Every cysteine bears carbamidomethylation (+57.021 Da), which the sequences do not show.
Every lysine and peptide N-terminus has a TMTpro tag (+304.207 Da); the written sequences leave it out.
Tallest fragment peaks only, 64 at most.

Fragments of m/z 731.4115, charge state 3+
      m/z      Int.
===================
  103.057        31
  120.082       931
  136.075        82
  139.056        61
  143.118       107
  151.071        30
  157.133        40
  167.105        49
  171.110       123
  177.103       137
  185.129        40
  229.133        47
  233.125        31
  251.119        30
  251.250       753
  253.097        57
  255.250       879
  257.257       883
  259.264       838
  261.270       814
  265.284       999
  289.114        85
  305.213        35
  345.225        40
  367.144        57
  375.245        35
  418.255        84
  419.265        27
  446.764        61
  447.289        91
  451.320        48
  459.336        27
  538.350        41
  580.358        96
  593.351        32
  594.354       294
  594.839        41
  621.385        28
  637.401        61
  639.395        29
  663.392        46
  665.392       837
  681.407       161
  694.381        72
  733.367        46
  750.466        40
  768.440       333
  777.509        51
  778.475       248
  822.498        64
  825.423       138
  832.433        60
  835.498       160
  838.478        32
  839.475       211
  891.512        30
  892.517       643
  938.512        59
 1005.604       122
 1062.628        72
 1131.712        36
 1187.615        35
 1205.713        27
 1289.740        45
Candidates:
1. AAFALGGLGSGFASTKE | 99%
Modifications: only the fixed ones | Calculated mass: 2191.2134 Da | Error: -0.3 ppm | Bond coverage: 12 of 16 | Neutral mass: 2191.213 Da | Cleavage: one end was not made by the enzyme
Explained peaks: 120.082 is imm(F); 305.213 is cleaved tag; 447.289 is b2; 580.358 is y2; 594.354 is b3; 621.385 is internal-STK; 637.401 is a4; 663.392 is y3-18; 665.392 is b4; 681.407 is y3; 768.440 is y4; 778.475 is b5; 835.498 is b6; 839.475 is y5; 892.517 is b7; 1005.604 is b8; 1062.628 is b9; 1187.615 is y9

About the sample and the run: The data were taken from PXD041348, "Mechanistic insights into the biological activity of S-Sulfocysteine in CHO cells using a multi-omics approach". The analysed material came from Cricetulus griseus. Conditions of this sample: run type: fraction series; strain: CHO-K1 GS; material: cells; extract: tryptic peptides, high pH reversed-phase fraction; fraction: fraction 4. Digestion: trypsin. The mass spectrometer was timsTOF Pro.